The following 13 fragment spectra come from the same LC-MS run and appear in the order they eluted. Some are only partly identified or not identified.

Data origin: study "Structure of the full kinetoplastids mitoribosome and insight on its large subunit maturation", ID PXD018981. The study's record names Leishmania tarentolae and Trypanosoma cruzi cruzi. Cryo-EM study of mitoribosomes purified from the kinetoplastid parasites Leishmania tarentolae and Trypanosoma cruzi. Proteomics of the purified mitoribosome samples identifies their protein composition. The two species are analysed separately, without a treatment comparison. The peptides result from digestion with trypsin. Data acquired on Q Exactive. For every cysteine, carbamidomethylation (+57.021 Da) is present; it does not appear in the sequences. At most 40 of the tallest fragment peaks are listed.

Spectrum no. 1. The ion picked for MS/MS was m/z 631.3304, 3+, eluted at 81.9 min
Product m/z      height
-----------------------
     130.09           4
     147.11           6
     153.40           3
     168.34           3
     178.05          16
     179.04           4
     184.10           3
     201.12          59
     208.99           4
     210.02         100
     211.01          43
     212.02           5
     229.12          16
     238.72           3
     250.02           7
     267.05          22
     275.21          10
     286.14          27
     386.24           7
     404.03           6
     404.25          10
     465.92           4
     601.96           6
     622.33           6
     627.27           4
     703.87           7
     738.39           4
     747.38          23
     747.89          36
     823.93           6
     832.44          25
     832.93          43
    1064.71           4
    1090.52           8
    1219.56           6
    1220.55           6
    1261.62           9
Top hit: DLGLSYTRPLQEN(deam)EKK (confidence 95%)
Explained intensity: 51%
Bond coverage: 8 of 15
Explained peaks:
* 130.09 = y1-NH3
* 147.11 = y1
* 201.12 = a2
* 229.12 = b2
* 275.21 = y2
* 286.14 = b3
* 386.24 = y3-H2O
* 404.25 = y3
* 622.33 = y10²⁺
* 703.87 = y11²⁺
* 747.38 = y12²⁺
* 747.89 = y12²⁺ M+1
* 823.93 = y14-NH3²⁺
* 832.44 = y14²⁺
* 832.93 = y14²⁺ M+1

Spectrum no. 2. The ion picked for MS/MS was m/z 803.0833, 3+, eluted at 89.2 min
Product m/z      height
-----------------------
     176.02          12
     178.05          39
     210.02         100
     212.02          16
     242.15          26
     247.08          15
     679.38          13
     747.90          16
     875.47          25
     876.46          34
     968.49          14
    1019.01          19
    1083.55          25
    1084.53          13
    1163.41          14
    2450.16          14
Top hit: LQETGQAWHRPIN(deam)KEAVSRW (confidence 55%) / something else (confidence 45%)
Explained peaks:
* 242.15 = b2
* 875.47 = y7
* 968.49 = y16²⁺
* 1019.01 = y17²⁺
* 1083.55 = y18²⁺

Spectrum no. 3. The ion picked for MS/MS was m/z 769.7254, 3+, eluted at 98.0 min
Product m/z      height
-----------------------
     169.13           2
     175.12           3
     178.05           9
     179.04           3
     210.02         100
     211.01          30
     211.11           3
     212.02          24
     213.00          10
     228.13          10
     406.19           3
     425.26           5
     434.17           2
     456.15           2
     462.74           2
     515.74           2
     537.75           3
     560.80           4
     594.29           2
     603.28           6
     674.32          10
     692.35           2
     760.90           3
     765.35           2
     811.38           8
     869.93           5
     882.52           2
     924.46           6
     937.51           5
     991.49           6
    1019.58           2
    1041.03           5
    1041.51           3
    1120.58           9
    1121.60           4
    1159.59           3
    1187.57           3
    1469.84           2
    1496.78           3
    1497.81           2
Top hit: FGNDPVLHTALPVIHAGQNER plus a sodium ion in place of a proton (+21.982 Da), site not determined (confidence 40%) / something else (confidence 60%)
Explained peaks:
* 175.12 = y1
* 406.19 = y7²⁺
* 456.15 = b4
* 462.74 = y8²⁺
* 537.75 = b10²⁺
* 560.80 = y10²⁺
* 594.29 = b11²⁺
* 603.28 = y5
* 674.32 = y6
* 692.35 = b13²⁺
* 765.35 = b7
* 811.38 = y7
* 924.46 = y8
* 1120.58 = y10
* 1159.59 = a11
* 1187.57 = b11
* 1496.78 = b14

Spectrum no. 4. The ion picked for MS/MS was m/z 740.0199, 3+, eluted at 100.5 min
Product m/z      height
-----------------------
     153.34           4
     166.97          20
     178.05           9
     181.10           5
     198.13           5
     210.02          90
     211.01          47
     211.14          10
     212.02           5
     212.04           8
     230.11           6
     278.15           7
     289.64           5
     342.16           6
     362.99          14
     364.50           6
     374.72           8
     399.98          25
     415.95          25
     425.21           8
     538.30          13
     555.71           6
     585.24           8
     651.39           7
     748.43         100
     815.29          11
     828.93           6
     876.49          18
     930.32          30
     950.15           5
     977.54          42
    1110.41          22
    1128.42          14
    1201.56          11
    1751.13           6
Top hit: FGHNEN(deam)DDPTITQPLIYSR (confidence 90%) / FGHN(deam)ENDDPTITQPLIYSR (confidence 5%)
Same sequence; the site is what is uncertain.
Explained intensity: 49%
Bond coverage: 10 of 18
Explained peaks for the leading candidate:
* 211.14 = int. PL
* 230.11 = int. TQ
* 342.16 = b3
* 374.72 = y6²⁺
* 425.21 = y3
* 538.30 = y4
* 555.71 = b10-H2O²⁺
* 585.24 = b5
* 748.43 = y6
* 815.29 = b7
* 876.49 = y7
* 930.32 = b8
* 977.54 = y8
* 1110.41 = b10-H2O
* 1128.42 = b10

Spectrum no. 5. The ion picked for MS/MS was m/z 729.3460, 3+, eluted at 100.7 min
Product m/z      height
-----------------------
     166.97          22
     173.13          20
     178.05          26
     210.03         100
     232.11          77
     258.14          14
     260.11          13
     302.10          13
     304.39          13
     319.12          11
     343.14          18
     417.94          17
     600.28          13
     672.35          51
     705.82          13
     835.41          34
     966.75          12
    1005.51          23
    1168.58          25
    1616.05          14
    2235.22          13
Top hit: CVTVTGVN(deam)GEYGIYPGHAYK (confidence 90%)
Explained intensity: 52%
Bond coverage: 5 of 19
Explained peaks:
* 232.11 = a2
* 258.14 = int. VTG
* 260.11 = b2
* 302.10 = int. N(deam)GE
* 343.14 = b3-H2O
* 600.28 = b6-H2O
* 672.35 = y6
* 835.41 = y7
* 1005.51 = y9
* 1168.58 = y10

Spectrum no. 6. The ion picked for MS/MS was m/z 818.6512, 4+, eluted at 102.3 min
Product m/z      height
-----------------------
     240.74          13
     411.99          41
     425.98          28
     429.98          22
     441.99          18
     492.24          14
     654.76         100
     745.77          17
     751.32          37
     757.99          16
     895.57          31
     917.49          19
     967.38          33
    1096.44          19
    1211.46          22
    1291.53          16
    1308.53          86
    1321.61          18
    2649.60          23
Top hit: LLKDRGVIPDSPVETTELPN(deam)ESEGSDDTTR (confidence 60%) / something else (confidence 40%)
Explained peaks:
* 492.24 = y4
* 654.76 = y12²⁺
* 751.32 = y7
* 895.57 = b8
* 917.49 = b17-NH3²⁺
* 967.38 = y9
* 1096.44 = y10
* 1211.46 = y11
* 1308.53 = y12

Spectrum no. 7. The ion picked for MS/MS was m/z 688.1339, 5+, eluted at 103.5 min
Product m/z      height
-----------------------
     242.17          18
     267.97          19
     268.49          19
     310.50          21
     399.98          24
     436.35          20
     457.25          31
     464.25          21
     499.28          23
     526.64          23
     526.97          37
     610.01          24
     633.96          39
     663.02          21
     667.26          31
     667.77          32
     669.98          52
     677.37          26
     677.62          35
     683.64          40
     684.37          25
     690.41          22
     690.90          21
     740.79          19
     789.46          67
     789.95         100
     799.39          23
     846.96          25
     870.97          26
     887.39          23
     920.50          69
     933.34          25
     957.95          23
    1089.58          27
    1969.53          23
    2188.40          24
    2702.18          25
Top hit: AGGGREGTNSSEDDYVFDPTLSVQKDAAIHVAK with an M+2 precursor (confidence 55%) / something else (confidence 45%)
Explained peaks:
* 526.64 = y15³⁺
* 526.97 = y15³⁺ M+1
* 667.26 = b14²⁺
* 690.41 = y13²⁺
* 789.46 = y15²⁺
* 789.95 = y15²⁺ M+1
* 846.96 = y16²⁺
* 887.39 = b10
* 920.50 = y17²⁺

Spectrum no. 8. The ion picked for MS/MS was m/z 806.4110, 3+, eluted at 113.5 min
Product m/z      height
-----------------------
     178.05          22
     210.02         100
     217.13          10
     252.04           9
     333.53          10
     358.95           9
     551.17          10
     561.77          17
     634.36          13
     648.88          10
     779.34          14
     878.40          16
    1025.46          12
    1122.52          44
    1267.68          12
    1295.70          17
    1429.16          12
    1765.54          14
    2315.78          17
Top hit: VSDLKRLDPN(deam)GVPFVDMQTER (confidence 60%) / something else (confidence 40%)
Explained peaks:
* 561.77 = y9²⁺
* 779.34 = y6
* 878.40 = y7
* 1025.46 = y8
* 1122.52 = y9
* 1295.70 = b12

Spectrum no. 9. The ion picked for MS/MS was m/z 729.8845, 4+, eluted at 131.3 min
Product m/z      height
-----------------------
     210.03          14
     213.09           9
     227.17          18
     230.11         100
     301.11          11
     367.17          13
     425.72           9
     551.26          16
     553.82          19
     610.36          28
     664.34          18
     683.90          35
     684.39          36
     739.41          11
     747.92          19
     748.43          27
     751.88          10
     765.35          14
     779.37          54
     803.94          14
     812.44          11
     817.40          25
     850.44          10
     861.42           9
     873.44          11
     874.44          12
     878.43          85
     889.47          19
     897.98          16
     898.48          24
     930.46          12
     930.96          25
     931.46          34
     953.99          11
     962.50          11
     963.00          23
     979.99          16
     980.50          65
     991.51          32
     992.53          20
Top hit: RIREGAEEIGSELHLPHLSVSNQSEK with an M+1 precursor (confidence 55%) / something else (confidence 45%)
Explained peaks:
* 664.34 = b12²⁺
* 812.44 = b7
* 850.44 = y15-H2O²⁺
* 878.43 = y8
* 931.46 = y17²⁺
* 953.99 = b17-H2O²⁺
* 963.00 = b17²⁺
* 991.51 = y9

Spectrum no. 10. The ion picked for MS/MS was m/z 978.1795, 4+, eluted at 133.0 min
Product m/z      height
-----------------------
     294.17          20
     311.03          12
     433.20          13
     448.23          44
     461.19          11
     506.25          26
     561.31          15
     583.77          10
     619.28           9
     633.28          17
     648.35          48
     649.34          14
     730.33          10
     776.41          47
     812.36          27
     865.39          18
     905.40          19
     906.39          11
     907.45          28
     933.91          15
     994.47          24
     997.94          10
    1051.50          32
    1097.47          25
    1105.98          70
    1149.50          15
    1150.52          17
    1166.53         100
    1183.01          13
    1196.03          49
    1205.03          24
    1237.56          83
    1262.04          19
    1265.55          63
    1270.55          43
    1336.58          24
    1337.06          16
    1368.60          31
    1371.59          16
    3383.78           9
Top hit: HRPDGSTNIGDDPNFWGQSEPTMMAN(deam)GSMQSLWSR with an M+2 precursor (confidence 90%)
Explained intensity: 91%
Bond coverage: 21 of 34
Explained peaks:
* 294.17 = b2
* 433.20 = b8²⁺
* 448.23 = y3
* 461.19 = int. PTMM
* 506.25 = b4
* 561.31 = y4
* 583.77 = y10²⁺
* 619.28 = y11²⁺
* 633.28 = b12²⁺
* 648.35 = y5
* 730.33 = int. PNFWGQ
* 776.41 = y6
* 812.36 = b15²⁺
* 865.39 = b8
* 905.40 = b16²⁺
* 907.45 = y7
* 933.91 = b17²⁺
* 994.47 = y8
* 997.94 = b18²⁺
* 1051.50 = y9
* 1097.47 = b20-NH3²⁺
* 1105.98 = b20²⁺
* 1149.50 = y10-NH3
* 1150.52 = b11
* 1166.53 = y10
* 1196.03 = b22-H2O²⁺
* 1205.03 = b22²⁺
* 1237.56 = y11
* 1262.04 = b23-NH3²⁺
* 1265.55 = b12
* 1270.55 = b23²⁺
* 1368.60 = y12
* 1371.59 = b25²⁺

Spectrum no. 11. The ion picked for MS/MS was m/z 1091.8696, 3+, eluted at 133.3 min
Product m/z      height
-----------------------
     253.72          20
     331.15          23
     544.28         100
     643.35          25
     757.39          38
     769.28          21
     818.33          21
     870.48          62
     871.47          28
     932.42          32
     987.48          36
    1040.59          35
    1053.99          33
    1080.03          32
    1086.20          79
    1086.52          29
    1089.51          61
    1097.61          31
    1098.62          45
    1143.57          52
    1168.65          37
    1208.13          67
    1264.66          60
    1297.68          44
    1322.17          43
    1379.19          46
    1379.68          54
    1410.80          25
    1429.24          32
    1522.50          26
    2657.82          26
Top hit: LGCSVDDLKEANPAIEELEAGAVLNVPGGASR, carrying a sodium ion in place of a proton (+21.982 Da) at an undetermined site (confidence 40%) / something else (confidence 60%)
Explained peaks:
* 331.15 = b3
* 544.28 = y6
* 643.35 = y7
* 757.39 = y8
* 870.48 = y9
* 932.42 = b17²⁺
* 1040.59 = y11
* 1086.20 = precursor-NH3³⁺
* 1097.61 = y12
* 1143.57 = y23²⁺
* 1168.65 = y13
* 1297.68 = y14
* 1379.19 = y27²⁺
* 1410.80 = y15

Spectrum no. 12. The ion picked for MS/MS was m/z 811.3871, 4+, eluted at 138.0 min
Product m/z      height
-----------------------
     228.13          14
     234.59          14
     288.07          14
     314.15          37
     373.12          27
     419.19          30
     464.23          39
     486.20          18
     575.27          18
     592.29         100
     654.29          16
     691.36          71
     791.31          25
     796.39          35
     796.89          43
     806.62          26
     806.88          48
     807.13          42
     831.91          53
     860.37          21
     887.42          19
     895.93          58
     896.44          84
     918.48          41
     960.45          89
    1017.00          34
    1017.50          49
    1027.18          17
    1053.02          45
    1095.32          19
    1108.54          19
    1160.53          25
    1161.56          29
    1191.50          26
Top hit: M(ox)SLSPCDLSEALEQAQEREMNLVQMGTR with an M+3 precursor (confidence 75%) / MSLSP(ox)CDLSEALEQAQEREMNLVQMGTR with an M+3 precursor (confidence 10%)
Same sequence; the site is what is uncertain.
Explained peaks for the leading candidate:
* 228.13 = int. NL
* 373.12 = int. PCD
* 464.23 = y4
* 486.20 = int. PCDL
* 575.27 = y5-NH3
* 592.29 = y5
* 691.36 = y6
* 796.39 = y13²⁺
* 796.89 = y13²⁺ M+1
* 831.91 = y14²⁺
* 887.42 = y15-NH3²⁺
* 895.93 = y15²⁺
* 896.44 = y15²⁺ M+1
* 918.48 = y8
* 960.45 = y16²⁺
* 1017.00 = y17²⁺
* 1017.50 = y17²⁺ M+1

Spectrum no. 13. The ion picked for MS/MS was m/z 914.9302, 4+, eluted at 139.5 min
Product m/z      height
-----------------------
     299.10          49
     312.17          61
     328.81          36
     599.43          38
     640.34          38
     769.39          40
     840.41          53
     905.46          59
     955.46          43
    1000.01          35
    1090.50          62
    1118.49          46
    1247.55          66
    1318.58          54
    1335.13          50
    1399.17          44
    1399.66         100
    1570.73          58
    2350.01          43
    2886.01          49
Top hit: TVWEDNIETEVLCRYLDSLAEYDAEEAKHGV with an M+2 precursor (confidence 85%) / something else (confidence 15%)
Explained intensity: 53%
Bond coverage: 9 of 30
Explained peaks:
* 312.17 = y3
* 640.34 = y6
* 769.39 = y7
* 840.41 = y8
* 955.46 = y9
* 1118.49 = y10
* 1247.55 = y11
* 1318.58 = y12
* 1399.17 = y24²⁺
* 1399.66 = y24²⁺ M+1